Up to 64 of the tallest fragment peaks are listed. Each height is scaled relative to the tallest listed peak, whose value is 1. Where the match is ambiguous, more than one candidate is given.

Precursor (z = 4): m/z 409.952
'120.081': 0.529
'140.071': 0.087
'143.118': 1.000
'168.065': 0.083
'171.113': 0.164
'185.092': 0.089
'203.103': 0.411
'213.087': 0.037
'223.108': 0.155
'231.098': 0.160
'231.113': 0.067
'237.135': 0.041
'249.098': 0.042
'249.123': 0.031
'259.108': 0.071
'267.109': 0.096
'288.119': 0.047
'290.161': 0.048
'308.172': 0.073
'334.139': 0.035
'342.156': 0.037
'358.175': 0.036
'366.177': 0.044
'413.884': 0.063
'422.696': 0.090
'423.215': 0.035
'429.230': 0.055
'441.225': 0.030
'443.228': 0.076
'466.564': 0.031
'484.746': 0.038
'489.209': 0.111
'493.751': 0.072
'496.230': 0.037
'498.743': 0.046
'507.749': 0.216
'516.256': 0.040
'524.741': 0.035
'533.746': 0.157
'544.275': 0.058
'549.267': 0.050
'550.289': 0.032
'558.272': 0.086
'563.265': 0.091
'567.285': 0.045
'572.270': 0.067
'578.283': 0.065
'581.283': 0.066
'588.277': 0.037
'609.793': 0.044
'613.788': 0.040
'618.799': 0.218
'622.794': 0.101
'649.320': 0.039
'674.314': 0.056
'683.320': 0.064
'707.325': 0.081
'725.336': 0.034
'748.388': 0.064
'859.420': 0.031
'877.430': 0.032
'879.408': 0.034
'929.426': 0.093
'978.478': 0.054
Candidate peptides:
1. GLTEGLHGFHVHEFG (99%)
Modifications: none
Formula: C75H105N21O21
Calculated monoisotopic mass: 1635.7794 Da
Bonds covered: 9 of 14
Protein: Superoxide dismutase [Cu-Zn] (SOD1, P00441)
Organism: Homo sapiens
Order not shown by the fragments: G1-L2, G5-L6, G8-F9, H12-E13, F14-G15
Peak identities:
'120.081': 0.529 <immonium F>
'140.071': 0.087 <unassigned>
'143.118': 1.000 <a2+>
'168.065': 0.083 <unassigned>
'171.113': 0.164 <b2+>
'185.092': 0.089 <unassigned>
'203.103': 0.411 <internal TE-CO>
'213.087': 0.037 <internal TE-H2O>
'223.108': 0.155 <y2+>
'231.098': 0.160 <internal TE>
'231.113': 0.067 <unassigned>
'237.135': 0.041 <internal HV>
'249.098': 0.042 <internal HE-H2O>
'249.123': 0.031 <unassigned>
'259.108': 0.071 <unassigned>
'267.109': 0.096 <internal HE>
'288.119': 0.047 <internal TEG>
'290.161': 0.048 <unassigned>
'308.172': 0.073 <internal GLH>
'334.139': 0.035 <y3-H2O+>
'342.156': 0.037 <internal HGF>
'358.175': 0.036 <unassigned>
'366.177': 0.044 <internal VHE>
'413.884': 0.063 <unassigned>
'422.696': 0.090 <unassigned>
'423.215': 0.035 <unassigned>
'429.230': 0.055 <unassigned>
'441.225': 0.030 <internal GFHV>
'443.228': 0.076 <unassigned>
'466.564': 0.031 <unassigned>
'484.746': 0.038 <unassigned>
'489.209': 0.111 <y4+>
'493.751': 0.072 <unassigned>
'496.230': 0.037 <unassigned>
'498.743': 0.046 <unassigned>
'507.749': 0.216 <unassigned>
'516.256': 0.040 <b10-H2O++>
'524.741': 0.035 <y9-H2O++>
'533.746': 0.157 <y9++>
'544.275': 0.058 <unassigned>
'549.267': 0.050 <unassigned>
'550.289': 0.032 <unassigned>
'558.272': 0.086 <unassigned>
'563.265': 0.091 <unassigned>
'567.285': 0.045 <unassigned>
'572.270': 0.067 <unassigned>
'578.283': 0.065 <unassigned>
'581.283': 0.066 <y10-H2O++>
'588.277': 0.037 <y5+>
'609.793': 0.044 <y11-H2O++>
'613.788': 0.040 <unassigned>
'618.799': 0.218 <y11++>
'622.794': 0.101 <unassigned>
'649.320': 0.039 <unassigned>
'674.314': 0.056 <y12-H2O++>
'683.320': 0.064 <y12++>
'707.325': 0.081 <y6-H2O+>
'725.336': 0.034 <y6+>
'748.388': 0.064 <unassigned>
'859.420': 0.031 <unassigned>
'877.430': 0.032 <unassigned>
'879.408': 0.034 <unassigned>
'929.426': 0.093 <y8+>
'978.478': 0.054 <unassigned>

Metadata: Sample: Homo sapiens. SILAC-labelled A549 cells stimulated with TNF-alpha; tryptic digests enriched for phosphopeptides (TiO2) or diGly peptides (anti-K-GG, SCX fractions); FLAG-TNF receptor complex pull-downs separated by SDS-PAGE with in-gel digestion; LC-MS/MS on Q Exactive. Recorded for this sample: strain: A549; material: cells; treatment: TNF-alpha; extract: diGly ubiquitin remnant enrichment, SCX fractionation; method: SILAC labelling; fraction: 3. Fragmentation | HCD.